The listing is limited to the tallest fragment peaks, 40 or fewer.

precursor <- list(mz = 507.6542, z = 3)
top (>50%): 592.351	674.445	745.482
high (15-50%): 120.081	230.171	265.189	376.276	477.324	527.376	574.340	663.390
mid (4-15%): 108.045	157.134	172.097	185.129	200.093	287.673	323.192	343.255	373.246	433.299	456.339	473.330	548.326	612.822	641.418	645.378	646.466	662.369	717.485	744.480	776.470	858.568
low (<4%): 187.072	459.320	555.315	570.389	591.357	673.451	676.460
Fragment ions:
* 376.276 = y1
* 477.324 = y2
* 592.351 = y3
* 663.390 = y4
* 776.470 = y5
* 343.255 = b1
* 456.339 = b2
* 527.376 = b3
* 674.445 = b4
* 745.482 = b5
* 858.568 = b6
* 574.340 = y3-18
* 287.673 = y3-18^2
* 645.378 = y4-18
* 323.192 = y4-18^2
* 717.485 = a5
* 157.134 = internal-LA-28
* 185.129 = internal-LA
* 187.072 = internal-AD
* 120.081 = immonium F
* 230.171 = tag ion
Interpretation: [TMT6plex]-LLAFALADTK[TMT6plex] (0.99)
Mods: a TMT 6/10/11-plex tag on the N-terminus and a TMT 6/10/11-plex tag on K10
Intensity explained: 83%
Backbone bonds with an ion: 9 of 9
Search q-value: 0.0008
Organism: Rattus norvegicus
Measured neutral mass: 1519.941 Da
Order not shown by the fragments: none

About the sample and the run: Sample source (organism): Rattus norvegicus. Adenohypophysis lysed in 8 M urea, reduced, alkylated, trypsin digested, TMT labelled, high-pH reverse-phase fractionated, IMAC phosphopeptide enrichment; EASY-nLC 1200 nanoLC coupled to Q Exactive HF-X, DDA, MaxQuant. Experimental condition: material: adenohypophysis; multiplexed conditions: negative control and GnRH (gonadorelin) treated. Digestion of the proteins employed trypsin. Precursors were fragmented using HCD.